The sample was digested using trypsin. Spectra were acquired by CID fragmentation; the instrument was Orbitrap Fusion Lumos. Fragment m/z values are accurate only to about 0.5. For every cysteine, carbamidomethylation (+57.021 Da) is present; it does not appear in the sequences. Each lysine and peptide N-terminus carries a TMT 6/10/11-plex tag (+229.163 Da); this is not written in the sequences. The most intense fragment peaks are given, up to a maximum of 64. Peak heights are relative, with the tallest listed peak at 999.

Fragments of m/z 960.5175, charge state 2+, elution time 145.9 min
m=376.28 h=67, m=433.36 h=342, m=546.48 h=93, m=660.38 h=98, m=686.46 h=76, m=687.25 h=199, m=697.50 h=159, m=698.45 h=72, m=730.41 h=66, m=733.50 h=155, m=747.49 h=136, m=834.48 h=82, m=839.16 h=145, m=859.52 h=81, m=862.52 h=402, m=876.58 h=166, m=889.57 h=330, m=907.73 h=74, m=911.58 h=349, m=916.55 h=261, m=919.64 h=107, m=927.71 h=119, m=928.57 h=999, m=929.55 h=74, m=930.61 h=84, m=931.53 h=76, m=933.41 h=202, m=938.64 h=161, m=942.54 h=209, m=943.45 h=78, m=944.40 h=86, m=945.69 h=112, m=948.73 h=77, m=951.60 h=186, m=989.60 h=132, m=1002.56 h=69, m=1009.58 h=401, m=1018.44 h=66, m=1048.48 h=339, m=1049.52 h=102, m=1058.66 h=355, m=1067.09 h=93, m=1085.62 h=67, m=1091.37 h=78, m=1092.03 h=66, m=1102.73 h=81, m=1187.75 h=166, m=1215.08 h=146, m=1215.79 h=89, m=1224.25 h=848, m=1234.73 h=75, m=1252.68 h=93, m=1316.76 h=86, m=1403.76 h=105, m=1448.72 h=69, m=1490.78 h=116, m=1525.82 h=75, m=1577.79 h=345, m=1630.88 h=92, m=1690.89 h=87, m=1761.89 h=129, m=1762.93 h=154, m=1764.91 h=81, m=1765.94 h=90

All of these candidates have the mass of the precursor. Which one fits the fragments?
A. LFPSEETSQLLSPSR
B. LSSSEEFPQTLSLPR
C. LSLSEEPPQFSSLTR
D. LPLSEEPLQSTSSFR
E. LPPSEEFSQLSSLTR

Best fit: B
Totals of matched b and y ions: 1 for A, 13 for B, 2 for C, 1 for D and 1 for E.

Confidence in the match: 0.99
Fragment annotation: y6 at 686.46, b5 at 733.50, a6 at 834.48, b6 at 862.52, y8 at 911.58, p-18^2 at 951.60, b7 at 1009.58, y9 at 1058.66, y10 at 1187.75, b9 at 1234.73, y11 at 1316.76, y12 at 1403.76, b11 at 1448.72, y13 at 1490.78, y14 at 1577.79, b13-18 at 1630.88